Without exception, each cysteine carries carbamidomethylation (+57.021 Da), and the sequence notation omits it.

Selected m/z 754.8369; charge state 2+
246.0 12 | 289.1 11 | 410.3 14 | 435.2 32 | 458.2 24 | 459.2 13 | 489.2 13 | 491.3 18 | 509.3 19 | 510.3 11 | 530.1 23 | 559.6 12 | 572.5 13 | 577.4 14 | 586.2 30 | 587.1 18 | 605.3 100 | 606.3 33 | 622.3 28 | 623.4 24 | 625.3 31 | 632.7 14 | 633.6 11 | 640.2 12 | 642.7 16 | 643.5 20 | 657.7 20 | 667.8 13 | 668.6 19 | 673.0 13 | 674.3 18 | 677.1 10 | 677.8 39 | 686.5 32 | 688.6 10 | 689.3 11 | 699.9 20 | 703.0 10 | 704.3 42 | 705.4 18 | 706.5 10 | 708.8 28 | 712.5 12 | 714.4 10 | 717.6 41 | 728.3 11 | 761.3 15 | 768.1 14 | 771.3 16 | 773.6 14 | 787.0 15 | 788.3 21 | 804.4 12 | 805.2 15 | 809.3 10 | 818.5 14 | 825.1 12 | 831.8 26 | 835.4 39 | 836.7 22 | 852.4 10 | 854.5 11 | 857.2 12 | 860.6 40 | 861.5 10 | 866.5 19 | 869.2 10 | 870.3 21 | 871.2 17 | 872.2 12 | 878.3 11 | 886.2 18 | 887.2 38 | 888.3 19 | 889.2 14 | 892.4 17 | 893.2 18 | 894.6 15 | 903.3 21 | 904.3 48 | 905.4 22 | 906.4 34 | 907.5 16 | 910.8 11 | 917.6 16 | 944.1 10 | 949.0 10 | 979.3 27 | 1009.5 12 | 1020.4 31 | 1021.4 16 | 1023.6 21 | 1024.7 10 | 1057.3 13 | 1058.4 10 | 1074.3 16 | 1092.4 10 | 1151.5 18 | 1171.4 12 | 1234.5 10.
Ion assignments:
435.2 y4
605.3 y6
704.3 y7
835.4 y8
906.4 y9
1020.4 y10
1151.5 y11
489.2 b5
674.3 b7
805.2 b8
904.3 b9
1234.5 b12
586.2 b6-NH3
606.3 y6 isotope
705.4 y7 isotope
905.4 b9 isotope
907.5 y9 isotope
1021.4 y10 isotope
Likeliest peptide: DGANMNAMVGLCKAG
Reliability: 99%
Lower-ranked matches: none found
PTMs: only the fixed ones; Molecular formula: C59H101N19O21S3; Calculated mass: 1507.6582 Da; Explained intensity: 28%; Species: Schizosaccharomyces pombe; Precursor neutral mass: 1507.659 Da; Residues whose order the peaks leave open: D1-N4, G10-L11, K13-G15

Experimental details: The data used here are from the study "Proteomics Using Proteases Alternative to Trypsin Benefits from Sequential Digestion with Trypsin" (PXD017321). Organism of origin: Schizosaccharomyces pombe OY26. Experimental condition: strain: oy26; material: whole cell lysate; extract: in-gel digest with AspN. enzyme=Asp-N. Fragmentation by CID; spectra measured on LTQ Orbitrap Elite. The fragment scans are low resolution (about ±0.5 m/z).